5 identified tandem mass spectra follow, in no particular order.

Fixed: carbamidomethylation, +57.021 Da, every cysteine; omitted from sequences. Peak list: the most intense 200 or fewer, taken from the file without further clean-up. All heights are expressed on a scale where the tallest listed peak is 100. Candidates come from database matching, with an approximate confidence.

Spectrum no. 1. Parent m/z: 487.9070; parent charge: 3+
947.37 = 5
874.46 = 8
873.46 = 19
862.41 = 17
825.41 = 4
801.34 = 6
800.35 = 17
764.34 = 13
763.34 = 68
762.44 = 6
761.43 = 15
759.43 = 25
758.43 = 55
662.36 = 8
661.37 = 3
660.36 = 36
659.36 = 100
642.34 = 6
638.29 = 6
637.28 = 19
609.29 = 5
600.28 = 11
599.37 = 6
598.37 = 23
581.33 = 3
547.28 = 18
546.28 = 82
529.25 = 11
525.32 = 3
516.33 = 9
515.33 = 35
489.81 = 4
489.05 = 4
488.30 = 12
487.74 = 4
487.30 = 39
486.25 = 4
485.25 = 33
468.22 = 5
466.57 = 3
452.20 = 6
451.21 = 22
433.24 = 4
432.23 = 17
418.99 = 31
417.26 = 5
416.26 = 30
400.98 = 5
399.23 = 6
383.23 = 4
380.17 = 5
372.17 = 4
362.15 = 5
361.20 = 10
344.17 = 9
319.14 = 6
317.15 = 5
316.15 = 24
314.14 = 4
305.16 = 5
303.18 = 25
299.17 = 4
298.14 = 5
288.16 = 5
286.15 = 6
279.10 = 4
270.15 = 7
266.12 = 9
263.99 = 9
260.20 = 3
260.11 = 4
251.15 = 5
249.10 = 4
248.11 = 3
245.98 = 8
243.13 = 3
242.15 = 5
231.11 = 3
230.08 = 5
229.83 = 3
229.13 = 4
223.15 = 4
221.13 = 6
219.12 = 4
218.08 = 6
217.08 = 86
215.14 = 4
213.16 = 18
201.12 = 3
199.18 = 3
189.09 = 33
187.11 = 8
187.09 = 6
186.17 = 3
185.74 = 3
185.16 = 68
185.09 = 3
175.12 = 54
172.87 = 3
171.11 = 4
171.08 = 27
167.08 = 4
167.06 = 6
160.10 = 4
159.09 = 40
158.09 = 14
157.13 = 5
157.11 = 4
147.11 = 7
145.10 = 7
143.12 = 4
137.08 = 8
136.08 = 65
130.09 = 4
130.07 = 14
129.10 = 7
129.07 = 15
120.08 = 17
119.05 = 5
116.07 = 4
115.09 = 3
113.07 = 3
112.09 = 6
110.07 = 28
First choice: HQNAWYM(+15.99)VLGAR
Confidence: high
PTMs: oxidation on M7
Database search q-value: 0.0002
Neutral mass: 1460.699 Da
Matched peaks: 175.12 (y1), 303.18 (y3), 416.26 (y4), 515.33 (y5), 662.36 (y6), 825.41 (y7), 266.12 (b2), 380.17 (b3), 451.21 (b4), 637.28 (b5), 319.14 (b5^2+), 800.35 (b6), 947.37 (b7), 157.11 (y1-H2O), 158.09 (y1-NH3), 229.13 (y2-NH3), 286.15 (y3-NH3), 399.23 (y4-NH3), 598.37 (y6-CH4SO), 761.43 (y7-CH4SO), 249.10 (b2-NH3), 362.15 (b3-H2O), 600.28 (b10-NH3^2+), 609.29 (a5), 242.15 (LGA internal), 314.14 (QNA internal), 372.17 (NAW internal), 110.07 (immonium H), 112.09 (immonium R-NH3), 136.08 (immonium Y), 159.09 (immonium W), 137.08 (immonium Y isotope), 160.10 (immonium W isotope), 417.26 (y4 isotope), 516.33 (y5 isotope), 599.37 (y6-CH4SO isotope), 762.44 (y7-CH4SO isotope)

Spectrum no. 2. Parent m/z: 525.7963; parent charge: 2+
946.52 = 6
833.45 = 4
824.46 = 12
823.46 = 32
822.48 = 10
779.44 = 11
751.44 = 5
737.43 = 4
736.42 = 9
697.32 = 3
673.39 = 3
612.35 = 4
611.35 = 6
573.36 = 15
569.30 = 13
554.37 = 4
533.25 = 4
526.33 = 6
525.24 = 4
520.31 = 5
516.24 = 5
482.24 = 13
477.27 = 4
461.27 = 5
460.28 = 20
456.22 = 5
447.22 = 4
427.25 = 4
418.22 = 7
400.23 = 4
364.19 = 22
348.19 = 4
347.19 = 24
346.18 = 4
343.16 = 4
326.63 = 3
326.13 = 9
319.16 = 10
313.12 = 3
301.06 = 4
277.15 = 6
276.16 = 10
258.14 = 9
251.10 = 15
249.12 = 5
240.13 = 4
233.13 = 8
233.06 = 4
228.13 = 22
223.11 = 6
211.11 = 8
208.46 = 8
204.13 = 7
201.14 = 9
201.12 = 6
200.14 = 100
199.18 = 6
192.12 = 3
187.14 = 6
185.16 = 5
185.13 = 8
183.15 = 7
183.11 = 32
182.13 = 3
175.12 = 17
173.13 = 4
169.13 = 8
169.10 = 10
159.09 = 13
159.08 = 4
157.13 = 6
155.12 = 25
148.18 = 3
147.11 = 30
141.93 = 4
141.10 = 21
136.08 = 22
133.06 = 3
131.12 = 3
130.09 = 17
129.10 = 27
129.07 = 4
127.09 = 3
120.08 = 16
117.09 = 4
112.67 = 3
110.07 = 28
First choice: NLSYLLAEK
Confidence: high
PTMs: none
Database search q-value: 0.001
Neutral mass: 1049.578 Da
Matched peaks: 147.11 (y1), 276.16 (y2), 347.19 (y3), 460.28 (y4), 573.36 (y5), 736.42 (y6), 823.46 (y7), 228.13 (b2), 129.10 (y1-H2O), 130.09 (y1-NH3), 258.14 (y2-H2O), 211.11 (b2-NH3), 200.14 (a2), 346.18 (LSY-H2O internal), 364.19 (LSY internal), 427.25 (LLAE internal), 461.27 (YLLA internal), 477.27 (LSYL internal), 136.08 (immonium Y), 201.14 (a2 isotope), 348.19 (y3 isotope), 737.43 (y6 isotope), 824.46 (y7 isotope)

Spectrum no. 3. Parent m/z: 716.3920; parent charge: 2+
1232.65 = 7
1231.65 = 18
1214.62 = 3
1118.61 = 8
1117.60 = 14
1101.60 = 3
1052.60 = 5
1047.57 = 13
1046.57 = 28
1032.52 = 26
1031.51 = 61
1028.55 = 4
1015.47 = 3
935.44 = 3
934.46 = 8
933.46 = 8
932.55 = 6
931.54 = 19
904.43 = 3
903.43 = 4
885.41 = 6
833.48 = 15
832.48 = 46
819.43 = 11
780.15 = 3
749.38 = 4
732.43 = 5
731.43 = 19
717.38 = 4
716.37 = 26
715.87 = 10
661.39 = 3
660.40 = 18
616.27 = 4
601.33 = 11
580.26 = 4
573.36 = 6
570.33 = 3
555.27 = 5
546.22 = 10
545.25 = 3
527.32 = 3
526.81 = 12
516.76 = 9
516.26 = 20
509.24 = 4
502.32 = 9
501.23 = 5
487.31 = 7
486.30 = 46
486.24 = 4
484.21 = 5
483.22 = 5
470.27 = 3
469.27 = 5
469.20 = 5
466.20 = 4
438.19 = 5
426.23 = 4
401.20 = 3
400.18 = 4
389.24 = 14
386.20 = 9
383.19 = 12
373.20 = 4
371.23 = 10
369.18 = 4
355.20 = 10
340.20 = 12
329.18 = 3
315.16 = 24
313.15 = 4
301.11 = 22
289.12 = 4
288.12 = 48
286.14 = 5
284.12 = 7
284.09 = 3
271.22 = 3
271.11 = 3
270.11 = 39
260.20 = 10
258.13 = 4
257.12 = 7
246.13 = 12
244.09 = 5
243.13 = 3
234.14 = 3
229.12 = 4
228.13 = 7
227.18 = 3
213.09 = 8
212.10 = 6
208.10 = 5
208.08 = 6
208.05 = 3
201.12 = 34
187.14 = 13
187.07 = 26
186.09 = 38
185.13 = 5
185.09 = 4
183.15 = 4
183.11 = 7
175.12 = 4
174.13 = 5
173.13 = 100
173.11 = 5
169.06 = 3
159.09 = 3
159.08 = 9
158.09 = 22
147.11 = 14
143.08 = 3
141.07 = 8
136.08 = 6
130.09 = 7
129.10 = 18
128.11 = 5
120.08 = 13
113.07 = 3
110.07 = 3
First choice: SINADVTASAIELK
Confidence: high
PTMs: none
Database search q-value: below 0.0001
Neutral mass: 1430.769 Da
Matched peaks: 147.11 (y1), 260.20 (y2), 389.24 (y3), 502.32 (y4), 573.36 (y5), 660.40 (y6), 731.43 (y7), 832.48 (y8), 931.54 (y9), 1046.57 (y10), 1117.60 (y11), 1231.65 (y12), 201.12 (b2), 315.16 (b3), 386.20 (b4), 501.23 (b5), 129.10 (y1-H2O), 130.09 (y1-NH3), 371.23 (y3-H2O), 1028.55 (y10-H2O), 1214.62 (y12-NH3), 183.11 (b2-H2O), 369.18 (b4-NH3), 483.22 (b5-H2O), 484.21 (b5-NH3), 173.13 (a2), 286.14 (ADV internal), 301.11 (NAD internal), 400.18 (NADV internal), 401.20 (SAIE internal), 174.13 (a2 isotope), 833.48 (y8 isotope), 932.55 (y9 isotope), 1047.57 (y10 isotope), 1118.61 (y11 isotope), 1232.65 (y12 isotope)

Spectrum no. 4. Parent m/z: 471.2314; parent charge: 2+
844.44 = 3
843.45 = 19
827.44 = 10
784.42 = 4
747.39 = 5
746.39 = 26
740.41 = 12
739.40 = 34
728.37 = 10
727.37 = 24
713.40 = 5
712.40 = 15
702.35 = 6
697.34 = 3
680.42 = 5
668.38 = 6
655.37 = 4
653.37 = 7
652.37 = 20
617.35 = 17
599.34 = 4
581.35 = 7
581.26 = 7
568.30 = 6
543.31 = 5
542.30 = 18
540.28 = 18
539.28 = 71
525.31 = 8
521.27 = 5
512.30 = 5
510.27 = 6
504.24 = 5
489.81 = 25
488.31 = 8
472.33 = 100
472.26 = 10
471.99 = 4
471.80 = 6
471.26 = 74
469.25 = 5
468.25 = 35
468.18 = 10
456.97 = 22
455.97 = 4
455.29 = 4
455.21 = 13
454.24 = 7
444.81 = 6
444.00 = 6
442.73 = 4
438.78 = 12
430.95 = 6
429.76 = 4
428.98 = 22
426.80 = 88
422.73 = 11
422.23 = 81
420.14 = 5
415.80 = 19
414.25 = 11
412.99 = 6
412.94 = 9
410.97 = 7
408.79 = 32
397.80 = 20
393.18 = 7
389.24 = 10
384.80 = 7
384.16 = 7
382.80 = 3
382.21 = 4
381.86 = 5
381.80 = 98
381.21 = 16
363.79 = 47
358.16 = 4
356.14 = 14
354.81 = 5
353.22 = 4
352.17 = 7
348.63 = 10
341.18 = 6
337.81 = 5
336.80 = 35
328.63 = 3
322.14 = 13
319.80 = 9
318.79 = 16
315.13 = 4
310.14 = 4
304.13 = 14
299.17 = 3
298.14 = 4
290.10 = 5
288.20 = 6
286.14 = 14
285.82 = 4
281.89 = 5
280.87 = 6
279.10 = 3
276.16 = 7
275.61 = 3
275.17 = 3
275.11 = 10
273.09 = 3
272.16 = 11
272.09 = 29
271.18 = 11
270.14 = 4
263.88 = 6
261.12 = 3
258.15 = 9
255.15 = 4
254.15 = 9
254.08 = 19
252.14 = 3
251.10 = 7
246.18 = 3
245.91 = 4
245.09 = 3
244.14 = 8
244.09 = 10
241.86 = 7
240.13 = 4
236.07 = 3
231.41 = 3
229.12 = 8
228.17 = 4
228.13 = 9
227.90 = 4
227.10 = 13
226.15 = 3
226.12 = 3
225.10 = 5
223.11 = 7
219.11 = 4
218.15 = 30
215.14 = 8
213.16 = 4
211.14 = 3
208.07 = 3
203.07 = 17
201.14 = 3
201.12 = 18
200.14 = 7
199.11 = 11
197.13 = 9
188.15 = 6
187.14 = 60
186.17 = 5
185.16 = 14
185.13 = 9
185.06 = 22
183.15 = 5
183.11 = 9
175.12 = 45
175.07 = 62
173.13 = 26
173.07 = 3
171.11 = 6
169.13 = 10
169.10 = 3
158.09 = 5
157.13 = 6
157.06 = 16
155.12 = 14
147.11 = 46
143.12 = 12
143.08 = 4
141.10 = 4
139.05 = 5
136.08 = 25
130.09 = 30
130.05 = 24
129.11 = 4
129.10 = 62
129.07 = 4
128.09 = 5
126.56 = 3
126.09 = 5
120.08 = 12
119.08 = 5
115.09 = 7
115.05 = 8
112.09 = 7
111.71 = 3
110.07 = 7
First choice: DSSLASYAK
Confidence: high
PTMs: none
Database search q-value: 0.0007
Neutral mass: 940.448 Da
Matched peaks: 147.11 (y1), 218.15 (y2), 381.21 (y3), 468.25 (y4), 539.28 (y5), 270.14 (y5^2+), 652.37 (y6), 739.40 (y7), 203.07 (b2), 290.10 (b3), 129.10 (y1-H2O), 130.09 (y1-NH3), 200.14 (y2-H2O), 201.12 (y2-NH3), 521.27 (y5-H2O), 185.06 (b2-H2O), 272.09 (b3-H2O), 175.07 (a2), 254.15 (SLA-H2O internal), 272.16 (SLA internal), 304.13 (ASY-H2O internal), 322.14 (ASY internal), 393.18 (ASYA internal), 136.08 (immonium Y), 201.14 (y2-H2O isotope), 273.09 (b3-H2O isotope), 469.25 (y4 isotope), 540.28 (y5 isotope), 653.37 (y6 isotope), 740.41 (y7 isotope)

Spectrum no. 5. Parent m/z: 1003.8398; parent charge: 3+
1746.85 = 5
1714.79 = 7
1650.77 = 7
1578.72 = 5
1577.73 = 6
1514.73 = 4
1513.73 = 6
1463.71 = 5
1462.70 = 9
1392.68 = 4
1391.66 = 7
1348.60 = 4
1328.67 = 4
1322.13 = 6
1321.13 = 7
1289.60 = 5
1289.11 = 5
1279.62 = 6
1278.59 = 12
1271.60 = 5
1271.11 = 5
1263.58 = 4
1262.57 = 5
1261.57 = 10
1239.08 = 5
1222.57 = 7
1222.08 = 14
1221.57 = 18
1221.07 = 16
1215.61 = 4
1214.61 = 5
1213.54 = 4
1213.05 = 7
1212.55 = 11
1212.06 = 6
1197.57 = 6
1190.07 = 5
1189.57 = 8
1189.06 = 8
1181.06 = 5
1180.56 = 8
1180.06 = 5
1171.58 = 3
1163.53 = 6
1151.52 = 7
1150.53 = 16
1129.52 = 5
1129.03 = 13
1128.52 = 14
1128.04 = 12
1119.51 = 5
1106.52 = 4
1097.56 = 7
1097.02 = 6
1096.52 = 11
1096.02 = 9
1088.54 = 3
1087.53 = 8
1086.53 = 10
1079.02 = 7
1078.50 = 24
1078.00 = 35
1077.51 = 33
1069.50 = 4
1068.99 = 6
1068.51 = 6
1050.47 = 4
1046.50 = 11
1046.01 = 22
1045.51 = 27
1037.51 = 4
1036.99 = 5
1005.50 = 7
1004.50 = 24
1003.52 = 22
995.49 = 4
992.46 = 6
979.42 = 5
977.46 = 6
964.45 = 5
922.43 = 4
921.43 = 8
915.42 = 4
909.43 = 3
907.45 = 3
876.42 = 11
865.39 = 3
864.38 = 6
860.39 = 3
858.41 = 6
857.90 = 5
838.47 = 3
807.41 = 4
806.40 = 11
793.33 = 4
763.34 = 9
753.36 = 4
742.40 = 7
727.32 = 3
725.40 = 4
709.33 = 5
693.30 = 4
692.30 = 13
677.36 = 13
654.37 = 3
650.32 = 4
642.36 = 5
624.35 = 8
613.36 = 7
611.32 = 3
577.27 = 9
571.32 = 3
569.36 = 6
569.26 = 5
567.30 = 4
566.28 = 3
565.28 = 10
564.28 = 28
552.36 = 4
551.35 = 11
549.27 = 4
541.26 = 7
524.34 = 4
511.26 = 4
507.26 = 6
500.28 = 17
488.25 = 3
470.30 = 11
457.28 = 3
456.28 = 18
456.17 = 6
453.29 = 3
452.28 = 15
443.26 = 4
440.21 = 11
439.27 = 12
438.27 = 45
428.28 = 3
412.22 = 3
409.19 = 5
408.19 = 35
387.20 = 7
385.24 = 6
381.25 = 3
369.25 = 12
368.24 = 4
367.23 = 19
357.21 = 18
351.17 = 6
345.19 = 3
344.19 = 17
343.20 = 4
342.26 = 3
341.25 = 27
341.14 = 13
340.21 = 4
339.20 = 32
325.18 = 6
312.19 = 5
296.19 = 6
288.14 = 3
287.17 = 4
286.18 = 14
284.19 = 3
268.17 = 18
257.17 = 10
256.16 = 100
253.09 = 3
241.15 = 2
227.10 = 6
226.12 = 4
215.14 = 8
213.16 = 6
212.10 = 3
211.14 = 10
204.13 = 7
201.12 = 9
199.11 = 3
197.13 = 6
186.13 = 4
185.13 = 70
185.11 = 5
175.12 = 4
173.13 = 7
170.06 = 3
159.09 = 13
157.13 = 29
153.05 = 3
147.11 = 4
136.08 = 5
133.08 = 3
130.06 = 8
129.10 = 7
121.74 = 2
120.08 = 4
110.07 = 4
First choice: LAAITVWTPENVHDAIQGTADELGVGM(+15.99)GK
Confidence: high
PTMs: oxidation on M27
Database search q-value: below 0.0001
Neutral mass: 3008.498 Da
Matched peaks: 147.11 (y1), 204.13 (y2), 351.17 (y3), 408.19 (y4), 507.26 (y5), 564.28 (y6), 677.36 (y7), 806.40 (y8), 921.43 (y9), 992.46 (y10), 1150.53 (y12), 1278.59 (y13), 1391.66 (y14), 1462.70 (y15), 1577.73 (y16), 1714.79 (y17), 857.90 (y17^2+), 907.45 (y18^2+), 964.45 (y19^2+), 1077.51 (y21^2+), 1128.04 (y22^2+), 1221.07 (y23^2+), 1321.13 (y25^2+), 185.13 (b2), 256.16 (b3), 369.25 (b4), 470.30 (b5), 569.36 (b6), 129.10 (y1-H2O), 287.17 (y3-CH4SO), 344.19 (y4-CH4SO), 500.28 (y6-CH4SO), 613.36 (y7-CH4SO), 742.40 (y8-CH4SO), 1086.53 (y12-CH4SO), 1261.57 (y13-NH3), 1045.51 (y21-CH4SO^2+), 1068.51 (y21-H2O^2+), 1068.99 (y21-NH3^2+), 1096.02 (y22-CH4SO^2+), 1119.51 (y22-NH3^2+), 1189.06 (y23-CH4SO^2+), 1212.06 (y23-H2O^2+), 1212.55 (y23-NH3^2+), 452.28 (b5-H2O), 551.35 (b6-H2O), 838.47 (b8-H2O), 1214.61 (b23-H2O^2+), 157.13 (a2), 341.25 (a4), 173.13 (TV-CO internal), 197.13 (IT-H2O internal), 199.11 (TP internal), 201.12 (TV internal), 215.14 (IT internal), 227.10 (PE internal), 253.09 (HD internal), 288.14 (WT internal), 341.14 (PEN internal), 357.21 (AAIT internal), 385.24 (AITV internal), 387.20 (TVW internal), 440.21 (PENV internal), 488.25 (TVWT internal), 577.27 (PENVH internal), 692.30 (PENVHD internal), 110.07 (immonium H), 159.09 (immonium W), 186.13 (b2 isotope), 257.17 (b3 isotope), 342.26 (a4 isotope), 345.19 (y4-CH4SO isotope), 409.19 (y4 isotope), 453.29 (b5-H2O isotope), 552.36 (b6-H2O isotope), 565.28 (y6 isotope), 566.28 (y6 2nd isotope), 807.41 (y8 isotope), 858.41 (y17^2+ isotope), 922.43 (y9 isotope), 1046.01 (y21-CH4SO^2+ isotope), 1046.50 (y21-CH4SO^2+ 2nd isotope), 1069.50 (y21-NH3^2+ isotope), 1078.00 (y21^2+ isotope), 1078.50 (y21^2+ 2nd isotope), 1087.53 (y12-CH4SO isotope), 1088.54 (y12-CH4SO 2nd isotope), 1096.52 (y22-CH4SO^2+ isotope), 1097.02 (y22-CH4SO^2+ 2nd isotope), 1189.57 (y23-CH4SO^2+ isotope), 1190.07 (y23-CH4SO^2+ 2nd isotope), 1213.05 (y23-NH3^2+ isotope), 1221.57 (y23^2+ isotope), 1222.08 (y23^2+ 2nd isotope), 1222.57 (y23^2+ 3rd isotope), 1262.57 (y13-NH3 isotope), 1263.58 (y13-NH3 2nd isotope), 1463.71 (y15 isotope), 1578.72 (y16 isotope)

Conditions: The protein sample was treated with trypsin for digestion. Peptides were fragmented with HCD and the spectra were recorded on Q Exactive.